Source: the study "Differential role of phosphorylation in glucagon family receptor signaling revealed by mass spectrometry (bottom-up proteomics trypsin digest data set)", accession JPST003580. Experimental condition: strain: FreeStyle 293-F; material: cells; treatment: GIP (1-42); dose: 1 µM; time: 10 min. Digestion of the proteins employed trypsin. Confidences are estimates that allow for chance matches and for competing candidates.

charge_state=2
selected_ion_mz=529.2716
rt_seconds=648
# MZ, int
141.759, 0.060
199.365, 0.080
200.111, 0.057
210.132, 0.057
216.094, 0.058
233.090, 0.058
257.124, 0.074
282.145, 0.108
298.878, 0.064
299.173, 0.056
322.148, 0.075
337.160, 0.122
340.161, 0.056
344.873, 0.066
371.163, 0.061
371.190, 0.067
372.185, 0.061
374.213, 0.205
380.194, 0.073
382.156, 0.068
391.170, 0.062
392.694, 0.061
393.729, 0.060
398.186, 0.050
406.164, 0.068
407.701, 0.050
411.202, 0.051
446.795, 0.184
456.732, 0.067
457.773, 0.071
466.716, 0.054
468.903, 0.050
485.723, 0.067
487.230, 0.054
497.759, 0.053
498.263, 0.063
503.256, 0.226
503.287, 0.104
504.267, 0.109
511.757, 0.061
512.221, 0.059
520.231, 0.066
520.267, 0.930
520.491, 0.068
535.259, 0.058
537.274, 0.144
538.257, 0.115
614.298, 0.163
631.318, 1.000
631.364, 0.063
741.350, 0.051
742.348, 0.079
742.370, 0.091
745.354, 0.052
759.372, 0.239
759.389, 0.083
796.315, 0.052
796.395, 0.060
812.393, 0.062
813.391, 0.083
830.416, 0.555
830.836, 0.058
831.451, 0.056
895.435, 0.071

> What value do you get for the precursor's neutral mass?
1056.529 Da, obtained as 2 × (m/z − 1.00728).

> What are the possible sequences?
1. QVAQQEAQR: 0.99

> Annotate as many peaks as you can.
| m/z | ion |
|---|---|
| 374.213 | y3 |
| 503.256 | y4 |
| 631.318 | y5 |
| 759.372 | y6 |
| 380.194 | y6++ |
| 830.416 | y7 |
| 299.173 | b3 |
| 614.298 | y5-NH3 |
| 741.350 | y6-H2O |
| 742.348 | y6-NH3 |
| 371.190 | y6-H2O++ |
| 812.393 | y7-H2O |
| 813.391 | y7-NH3 |
| 456.732 | y8-NH3++ |
| 282.145 | b3-NH3 |
| 537.274 | b5-H2O |
| 538.257 | b5-NH3 |
| 520.267 | prec-H2O++ |
| 257.124 | QQ internal |